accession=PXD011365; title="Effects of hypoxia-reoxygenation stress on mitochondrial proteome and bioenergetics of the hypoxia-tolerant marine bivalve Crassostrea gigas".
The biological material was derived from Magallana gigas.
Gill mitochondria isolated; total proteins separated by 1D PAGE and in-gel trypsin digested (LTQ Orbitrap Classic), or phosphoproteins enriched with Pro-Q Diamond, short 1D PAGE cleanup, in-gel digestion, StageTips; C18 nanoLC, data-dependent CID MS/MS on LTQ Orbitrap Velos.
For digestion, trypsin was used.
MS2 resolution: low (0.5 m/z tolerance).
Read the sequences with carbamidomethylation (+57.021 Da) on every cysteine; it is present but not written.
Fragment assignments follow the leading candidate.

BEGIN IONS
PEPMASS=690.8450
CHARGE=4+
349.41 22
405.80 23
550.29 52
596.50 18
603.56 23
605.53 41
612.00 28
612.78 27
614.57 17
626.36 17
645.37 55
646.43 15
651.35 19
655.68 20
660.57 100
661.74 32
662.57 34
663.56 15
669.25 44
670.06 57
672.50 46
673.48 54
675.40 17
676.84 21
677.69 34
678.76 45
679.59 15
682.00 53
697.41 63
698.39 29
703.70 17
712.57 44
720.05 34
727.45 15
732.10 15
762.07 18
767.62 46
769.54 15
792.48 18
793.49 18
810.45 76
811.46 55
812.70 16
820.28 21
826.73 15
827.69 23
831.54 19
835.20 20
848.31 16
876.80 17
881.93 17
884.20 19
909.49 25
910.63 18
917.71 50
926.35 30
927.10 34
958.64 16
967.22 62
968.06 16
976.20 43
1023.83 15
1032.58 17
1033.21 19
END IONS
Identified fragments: 550.29 = y4; 697.41 = y5 +F; 349.41 = y5++; 810.45 = y6 +I; 405.80 = y6++; 909.49 = y7 +V; 605.53 = y10++ +TQA; 712.57 = y12++ +TI; 884.20 = y15++ +ETL; 831.54 = b7; 669.25 = b11++; 720.05 = b12++ +T; 926.35 = b16++; 976.20 = b17++ +V; 1032.58 = b18++ +I; 792.48 = y6-H2O; 660.57 = b11-H2O++; 767.62 = b13-H2O++; 917.71 = b16-H2O++; 967.22 = b17-H2O++; 698.39 = y5 13C; 910.63 = y7 13C
Peptide: LDTLCDLYETLTITQAVIFCNTR
ID confidence: high
Modified residues: only the fixed ones
Theoretical neutral mass: 2759.3510 Da
Share of listed intensity explained: 45%
Bonds covered: 9 of 22
Residues the ladder does not order: L1-L7, E9-L11, T14-A16, C20-R23